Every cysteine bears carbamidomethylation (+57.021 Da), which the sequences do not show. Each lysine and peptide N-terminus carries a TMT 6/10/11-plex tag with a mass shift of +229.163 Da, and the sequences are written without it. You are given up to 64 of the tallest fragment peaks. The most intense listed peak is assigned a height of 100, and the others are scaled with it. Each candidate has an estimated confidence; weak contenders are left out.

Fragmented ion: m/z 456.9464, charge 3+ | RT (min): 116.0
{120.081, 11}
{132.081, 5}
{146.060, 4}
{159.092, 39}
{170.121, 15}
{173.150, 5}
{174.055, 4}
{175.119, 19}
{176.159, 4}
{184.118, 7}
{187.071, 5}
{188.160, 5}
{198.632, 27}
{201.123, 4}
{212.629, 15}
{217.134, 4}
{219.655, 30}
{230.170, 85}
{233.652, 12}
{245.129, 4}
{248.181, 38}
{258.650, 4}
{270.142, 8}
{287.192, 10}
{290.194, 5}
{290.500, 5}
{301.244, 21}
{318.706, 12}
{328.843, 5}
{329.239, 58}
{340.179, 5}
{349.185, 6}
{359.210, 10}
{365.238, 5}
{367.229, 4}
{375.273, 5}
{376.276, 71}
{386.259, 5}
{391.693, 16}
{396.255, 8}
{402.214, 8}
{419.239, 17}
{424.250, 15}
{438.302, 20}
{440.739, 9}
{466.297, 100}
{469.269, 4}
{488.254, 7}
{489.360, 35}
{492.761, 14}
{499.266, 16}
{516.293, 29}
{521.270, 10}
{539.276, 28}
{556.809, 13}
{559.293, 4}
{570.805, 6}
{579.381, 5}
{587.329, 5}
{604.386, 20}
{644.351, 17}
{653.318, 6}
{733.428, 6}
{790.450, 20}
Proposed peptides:
1. VHLGEDLK [firm]
Share of listed intensity explained: 47%
Cleavages seen: 7 of 7
Peak assignments: intact tag 230.170; b(2)++ 233.652; b(3)++ 290.194; a(1) 301.244; b(4)++ 318.706; b(1) 329.239; y(1) 376.276; a(2) 438.302; b(6)++ 440.739; b(2) 466.297; y(2) 489.360; b(3) 579.381; y(3) 604.386; y(4) 733.428; y(5) 790.450
Probable co-eluting peptide: GHDWGAPPFR (3+), giving y(1) 175.119; y(3) 419.239; b(2) 424.250; y(4) 516.293; b(3) 539.276; y(5) 587.329; y(6) 644.351

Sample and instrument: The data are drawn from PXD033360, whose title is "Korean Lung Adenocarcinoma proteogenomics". Sample organism: Homo sapiens. Experimental condition: material: lung tissue; clinical group: never-smoker lung adenocarcinoma without EGFR or ALK alteration; extract: tryptic peptides, high-pH reversed-phase fraction, global proteome; fraction: 19. Protease: trypsin. Tandem mass spectra were obtained on Q Exactive by means of HCD fragmentation.